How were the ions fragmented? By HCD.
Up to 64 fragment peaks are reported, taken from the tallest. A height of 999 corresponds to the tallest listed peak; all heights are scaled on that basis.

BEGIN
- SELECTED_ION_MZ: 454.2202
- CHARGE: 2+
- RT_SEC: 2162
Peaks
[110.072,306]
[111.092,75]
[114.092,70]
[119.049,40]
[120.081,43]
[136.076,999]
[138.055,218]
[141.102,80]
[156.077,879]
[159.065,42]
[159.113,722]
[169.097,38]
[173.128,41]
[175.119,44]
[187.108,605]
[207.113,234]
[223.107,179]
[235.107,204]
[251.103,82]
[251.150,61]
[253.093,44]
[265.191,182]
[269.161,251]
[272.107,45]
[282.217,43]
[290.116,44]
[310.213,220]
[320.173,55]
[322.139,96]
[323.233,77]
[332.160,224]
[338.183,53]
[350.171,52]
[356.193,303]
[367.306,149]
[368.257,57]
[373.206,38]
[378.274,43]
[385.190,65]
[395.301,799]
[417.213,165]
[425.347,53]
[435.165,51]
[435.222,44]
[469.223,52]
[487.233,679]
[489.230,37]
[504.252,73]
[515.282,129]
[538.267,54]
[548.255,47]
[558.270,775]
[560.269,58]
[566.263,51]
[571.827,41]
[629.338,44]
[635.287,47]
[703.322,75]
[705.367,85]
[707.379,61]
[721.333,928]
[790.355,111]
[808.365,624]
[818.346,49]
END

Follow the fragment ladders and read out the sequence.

Given a precursor m/z of 454.2202 and a charge of 2+, the neutral mass equals 906.426 Da.

For the y series, read from the C-terminus and start from water plus a proton (19.018):
y1 156.077: +137.059 = H
y2 269.161: +113.084 = L/I
y3 356.193: +87.032 = S
y4 487.233: +131.040 = M
y5 558.270: +71.037 = A
y6 721.333: +163.063 = Y
y7 808.365: +87.032 = S
Last y ion to whole peptide (MH+): 99.07 = V

b ladder from the N-terminus, baseline proton = 1.007:
b2 187.108: +186.101 = tentatively S + V, order unknown
b3 350.171: +163.063 = Y

The matched peptide is VSYAMSLH, calculated mass 906.427 Da. The masses do not tell L from I, so that choice is not read from the ladders.

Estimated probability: 99%
Ions assigned: imm(H) (110.072); imm(Y) (136.076); y1 (156.077); a2 (159.113); b2-H2O (169.097); b2 (187.108); internal YA-CO (207.113); internal SY-CO (223.107); internal YA (235.107); internal SY (251.103); y2-H2O (251.150); y2 (269.161); internal AMS-H2O (272.107); internal AMS (290.116); internal SYA (322.139); b3-H2O (332.160); y3-H2O (338.183); b3 (350.171); y3 (356.193); y4-H2O (469.223); y4 (487.233); y5 (558.270); y6-H2O (703.322); y6 (721.333); y7-H2O (790.355); y7 (808.365)